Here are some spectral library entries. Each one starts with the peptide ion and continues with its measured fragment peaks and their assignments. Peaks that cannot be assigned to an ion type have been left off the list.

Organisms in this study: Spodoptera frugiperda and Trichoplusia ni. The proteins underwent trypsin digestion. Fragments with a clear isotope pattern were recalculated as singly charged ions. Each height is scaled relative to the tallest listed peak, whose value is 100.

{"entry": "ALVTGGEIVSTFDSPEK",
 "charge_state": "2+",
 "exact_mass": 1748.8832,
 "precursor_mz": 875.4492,
 "peakList": [[157.1338,53,"a2"],[185.1286,100,"b2"],[187.0706,17,"internal GE"],[284.1949,18,"b3"],[373.2115,18,"y3"],[460.2404,33,"y4"],[910.4106,85,"y8"],[1009.4931,99,"y9"],[1308.6561,23,"y12"],[1365.6481,53,"y13"],[1466.6891,30,"y14"]]}
Probability correct: 0.99

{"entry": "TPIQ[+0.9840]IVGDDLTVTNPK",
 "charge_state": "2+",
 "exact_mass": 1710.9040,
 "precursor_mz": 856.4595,
 "peakList": [[147.1130,9,"y1"],[171.1137,18,"a2"],[183.1491,20,"internal PI-CO"],[199.1072,17,"b2"],[211.1432,9,"internal PI"],[216.0976,10,"internal TN"],[226.1534,10,"y2-H2O"],[243.1337,17,"internal IQ[+0.9840]"],[244.1663,23,"y2"],[294.1830,12,"b3-H2O"],[312.1920,24,"b3"],[340.1876,52,"internal PIQ[+0.9840]"],[358.2056,13,"y3"],[441.2346,95,"b4"],[459.2580,22,"y4"],[526.3269,10,"a5"],[554.3210,24,"b5"],[659.3615,11,"y6"],[887.4693,14,"y8"],[1002.5167,14,"y9"],[1059.5228,91,"y10"],[1158.5934,100,"y11"],[1271.6731,13,"y12"],[1400.7394,85,"y13"]]}
Probability correct: 0.99

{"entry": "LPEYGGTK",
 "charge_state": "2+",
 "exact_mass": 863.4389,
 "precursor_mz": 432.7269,
 "peakList": [[129.1026,5,"y1-H2O"],[130.0866,3,"y1-NH3"],[147.1131,5,"y1"],[183.1496,3,"a2"],[199.1080,11,"internal PE-CO"],[211.1445,2,"b2"],[227.1029,12,"internal PE"],[230.1497,1,"y2-H2O"],[248.1608,3,"y2"],[278.1139,1,"internal YGG"],[305.1822,4,"y3"],[344.1942,2,"y4-H2O"],[362.2042,14,"y4"],[379.1613,2,"internal YGGT"],[390.1667,3,"internal PEY"],[447.1889,1,"internal PEYG"],[504.2096,2,"internal PEYGG"],[507.2570,3,"y5-H2O"],[525.2676,38,"y5"],[605.2579,2,"internal PEYGGT"],[636.2995,11,"y6-H2O"],[654.3102,39,"y6"],[733.3523,8,"y7-H2O"],[751.3629,100,"y7"]]}
Probability correct: 0.99

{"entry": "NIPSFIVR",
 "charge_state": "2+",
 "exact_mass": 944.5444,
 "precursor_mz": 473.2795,
 "peakList": [[157.0977,2,"internal PS-CO"],[175.1192,5,"y1"],[185.0923,2,"internal PS"],[200.1396,43,"a2"],[228.1346,4,"b2"],[274.1878,1,"y2"],[314.1505,2,"internal PSF-H2O"],[332.1617,4,"internal PSF"],[387.2725,2,"y3"],[445.2461,3,"internal IPSF"],[534.3401,8,"y4"],[544.3150,1,"internal PSFIV"],[621.3729,19,"y5"],[700.4146,2,"y6-H2O"],[701.4002,3,"y6-NH3"],[718.4253,100,"y6"]]}
Probability correct: 0.99

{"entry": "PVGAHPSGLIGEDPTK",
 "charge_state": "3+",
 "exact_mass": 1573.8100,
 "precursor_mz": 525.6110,
 "peakList": [[129.1029,6,"y1-H2O"],[130.0865,7,"y1-NH3"],[147.1131,26,"y1"],[169.1336,73,"a2"],[185.0915,8,"internal PS"],[197.1285,15,"b2"],[199.1081,6,"internal PT"],[248.1616,8,"y2"],[266.1241,13,"internal GAH"],[327.2024,13,"y3-H2O"],[345.2137,90,"y3"],[352.1816,9,"b8 2+"],[365.1935,11,"internal VGAH"],[434.2523,14,"a5"],[462.2462,47,"b5"],[557.2914,10,"y11 2+"],[646.3066,100,"y6"],[703.3502,8,"b8"],[759.3911,34,"y7"],[816.4380,50,"b9"],[929.4991,47,"y9"],[1016.5322,27,"y10"],[1113.5793,90,"y11"],[1378.6921,70,"y14"],[1477.7645,68,"y15"]]}
Probability correct: 0.99